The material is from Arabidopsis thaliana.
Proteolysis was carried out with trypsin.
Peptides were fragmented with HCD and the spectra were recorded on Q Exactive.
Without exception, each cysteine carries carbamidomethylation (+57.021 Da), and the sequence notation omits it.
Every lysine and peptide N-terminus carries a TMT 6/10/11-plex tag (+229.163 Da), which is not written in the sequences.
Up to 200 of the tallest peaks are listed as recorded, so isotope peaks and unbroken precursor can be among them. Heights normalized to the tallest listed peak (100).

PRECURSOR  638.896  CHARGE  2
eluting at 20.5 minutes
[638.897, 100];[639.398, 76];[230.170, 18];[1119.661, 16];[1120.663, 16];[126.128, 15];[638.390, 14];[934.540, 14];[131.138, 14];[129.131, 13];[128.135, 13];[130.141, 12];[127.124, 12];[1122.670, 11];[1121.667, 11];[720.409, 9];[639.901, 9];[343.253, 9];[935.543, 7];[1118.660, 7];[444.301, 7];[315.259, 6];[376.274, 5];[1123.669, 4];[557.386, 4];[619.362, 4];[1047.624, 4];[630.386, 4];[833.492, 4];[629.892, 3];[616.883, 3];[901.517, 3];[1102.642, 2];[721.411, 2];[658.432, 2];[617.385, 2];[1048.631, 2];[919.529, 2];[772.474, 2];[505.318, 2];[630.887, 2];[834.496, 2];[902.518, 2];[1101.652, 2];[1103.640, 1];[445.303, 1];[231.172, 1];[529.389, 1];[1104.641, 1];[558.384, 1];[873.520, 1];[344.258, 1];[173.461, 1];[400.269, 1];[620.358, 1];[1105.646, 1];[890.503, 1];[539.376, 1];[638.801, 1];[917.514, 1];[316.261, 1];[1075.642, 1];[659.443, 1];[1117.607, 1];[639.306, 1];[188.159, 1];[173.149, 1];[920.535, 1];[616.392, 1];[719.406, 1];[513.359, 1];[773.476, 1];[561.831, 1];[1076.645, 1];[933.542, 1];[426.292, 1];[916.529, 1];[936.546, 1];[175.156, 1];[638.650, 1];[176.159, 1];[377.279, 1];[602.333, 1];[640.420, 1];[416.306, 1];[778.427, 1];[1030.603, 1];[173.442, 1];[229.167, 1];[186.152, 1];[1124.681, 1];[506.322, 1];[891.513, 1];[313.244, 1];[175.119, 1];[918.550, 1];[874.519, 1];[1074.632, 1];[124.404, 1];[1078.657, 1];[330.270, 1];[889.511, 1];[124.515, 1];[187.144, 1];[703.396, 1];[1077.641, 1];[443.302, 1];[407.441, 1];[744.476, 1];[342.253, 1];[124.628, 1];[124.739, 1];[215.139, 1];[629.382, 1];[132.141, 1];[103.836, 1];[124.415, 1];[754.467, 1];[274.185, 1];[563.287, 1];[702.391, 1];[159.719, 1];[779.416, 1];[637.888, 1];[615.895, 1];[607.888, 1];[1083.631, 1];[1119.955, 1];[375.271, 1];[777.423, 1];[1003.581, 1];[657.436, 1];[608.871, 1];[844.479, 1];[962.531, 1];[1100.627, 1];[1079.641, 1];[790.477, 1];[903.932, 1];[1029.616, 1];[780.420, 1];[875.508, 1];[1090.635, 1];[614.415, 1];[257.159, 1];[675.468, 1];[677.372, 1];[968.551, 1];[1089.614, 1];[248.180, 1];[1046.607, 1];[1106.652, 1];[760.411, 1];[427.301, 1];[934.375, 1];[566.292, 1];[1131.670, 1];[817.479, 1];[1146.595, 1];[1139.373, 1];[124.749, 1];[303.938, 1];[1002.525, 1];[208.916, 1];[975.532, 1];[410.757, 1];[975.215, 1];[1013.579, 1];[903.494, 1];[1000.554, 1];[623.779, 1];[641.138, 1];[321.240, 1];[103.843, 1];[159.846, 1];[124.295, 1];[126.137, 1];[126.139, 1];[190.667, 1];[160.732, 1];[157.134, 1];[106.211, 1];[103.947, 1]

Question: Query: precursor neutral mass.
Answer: Computed: 1275.777 Da. Method: (m/z − 1.00728) × 2.

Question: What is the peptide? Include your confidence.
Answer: ITITNEK
Conf.: very high

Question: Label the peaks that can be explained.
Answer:
638.897	p^2
639.398	p^2 isotope
230.170	intact tag
126.128	tag reporter
934.540	y6
131.138	tag reporter
129.131	tag reporter
128.135	tag reporter
130.141	tag reporter
127.124	tag reporter
720.409	y4
639.901	p^2 2nd isotope
343.253	b1
935.543	y6 isotope
444.301	b2
315.259	a1
376.274	y1
557.386	b3
619.362	y3
630.386	p-NH3^2
833.492	y5
629.892	p-H2O^2
901.517	b6
721.411	y4 isotope
658.432	b4
772.474	b5
505.318	y2
630.887	p-NH3^2 isotope
834.496	y5 isotope
902.518	b6 isotope
445.303	b2 isotope
231.172	intact tag isotope
529.389	a3
558.384	b3 isotope
873.520	a6
344.258	b1 isotope
539.376	b3-H2O
917.514	y6-NH3
316.261	a1 isotope
773.476	b5 isotope
426.292	b2-H2O
916.529	y6-H2O
936.546	y6 2nd isotope
377.279	y1 isotope
602.333	y3-NH3
416.306	a2
506.322	y2 isotope
874.519	a6 isotope
187.144	int(TI-CO)
744.476	a5
215.139	int(TI)
132.141	tag reporter isotope
754.467	b5-H2O
702.391	y4-H2O
126.137	tag reporter

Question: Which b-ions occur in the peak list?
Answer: b1, b2, b3, b4, b5 and b6.

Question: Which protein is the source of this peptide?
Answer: Heat shock 70 kDa protein BIP1 (BIP1, Q9LKR3), residues 532 to 538; number of other genes with the same peptide: 4.

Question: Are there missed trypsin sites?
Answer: The peptide contains none.

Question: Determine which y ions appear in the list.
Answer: y1, y2, y3, y4, y5 and y6.